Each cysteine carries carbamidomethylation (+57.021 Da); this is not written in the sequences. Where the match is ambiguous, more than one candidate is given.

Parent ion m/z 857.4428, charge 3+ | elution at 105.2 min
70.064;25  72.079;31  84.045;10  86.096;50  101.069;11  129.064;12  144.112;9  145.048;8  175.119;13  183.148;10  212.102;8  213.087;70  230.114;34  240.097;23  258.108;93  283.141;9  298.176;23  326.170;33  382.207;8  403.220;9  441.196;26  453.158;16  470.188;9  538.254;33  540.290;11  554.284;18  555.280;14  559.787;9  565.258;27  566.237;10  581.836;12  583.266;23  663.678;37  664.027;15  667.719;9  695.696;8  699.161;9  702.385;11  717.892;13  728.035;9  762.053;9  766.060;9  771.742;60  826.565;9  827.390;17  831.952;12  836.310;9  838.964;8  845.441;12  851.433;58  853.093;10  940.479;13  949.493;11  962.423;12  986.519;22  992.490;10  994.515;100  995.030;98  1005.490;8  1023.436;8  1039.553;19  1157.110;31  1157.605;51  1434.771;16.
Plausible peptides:
#1 QEPDIPDLDLPANIVLEGTHLDR [0.90]
Molecular formula: C112H180N30O39; Theoretical neutral mass: 2569.3024 Da; Error: +1.6 ppm; Matched intensity: 69%; Bonds covered: 10 of 22; Source protein: DNA polymerase sliding clamp (dnaN, I3R107); Location: 118-140; Species: Haloferax mediterranei; Order taken from the database: Q1-E2, P3-D4, P6-L8, D9-L10, P11-I14, E17-T19, H20-D22
Peak annotations:
70.064;25 [Imm-P]  72.079;31 [Imm-V]  84.045;10 [Imm-E-H2O]  86.096;50 [Imm-L/I]  101.069;11 [a1]  129.064;12 [?]  144.112;9 [?]  145.048;8 [?]  175.119;13 [y1]  183.148;10 [?]  212.102;8 [?]  213.087;70 [internal PD]  230.114;34 [a2]  240.097;23 [b2-H2O]  258.108;93 [b2]  283.141;9 [internal PAN]  298.176;23 [?]  326.170;33 [internal PDI]  382.207;8 [?]  403.220;9 [?]  441.196;26 [internal DIPD]  453.158;16 [b4-NH3]  470.188;9 [b4]  538.254;33 [internal PDIPD]  540.290;11 [y4]  554.284;18 [internal PDLDL]  555.280;14 [a5]  559.787;9 [?]  565.258;27 [b5-H2O]  566.237;10 [b5-NH3]  581.836;12 [?]  583.266;23 [b5]  663.678;37 [?]  664.027;15 [?]  667.719;9 [?]  695.696;8 [?]  699.161;9 [?]  702.385;11 [?]  717.892;13 [y13²⁺]  728.035;9 [?]  762.053;9 [?]  766.060;9 [?]  771.742;60 [y21³⁺]  826.565;9 [?]  827.390;17 [y7]  831.952;12 [y15²⁺]  836.310;9 [?]  838.964;8 [?]  845.441;12 [?]  851.433;58 [precursor-H2O³⁺]  853.093;10 [?]  940.479;13 [y8]  949.493;11 [?]  962.423;12 [?]  986.519;22 [?]  992.490;10 [?]  994.515;100 [y18²⁺]  995.030;98 [?]  1005.490;8 [?]  1023.436;8 [?]  1039.553;19 [y9]  1157.110;31 [y21²⁺]  1157.605;51 [y21²⁺ isotope]  1434.771;16 [y13].

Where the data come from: The biological source of the sample is Haloferax mediterranei ATCC 33500. Experimental condition: strain: R-4 (ATCC 33500); material: membrane fraction (detergent micelles); genotype: wild type; treatment: anaerobic with 50 mM nitrate (denitrifying); time: 6 days anaerobic incubation; medium: 20% salt water with 0.5% yeast extract; extract: Triton X-100 solubilised membrane proteins; method: reversed-phase peptide LC, positive ESI QTOF, Auto MS/MS. Cleavage enzyme: trypsin. Fragmentation method: CID.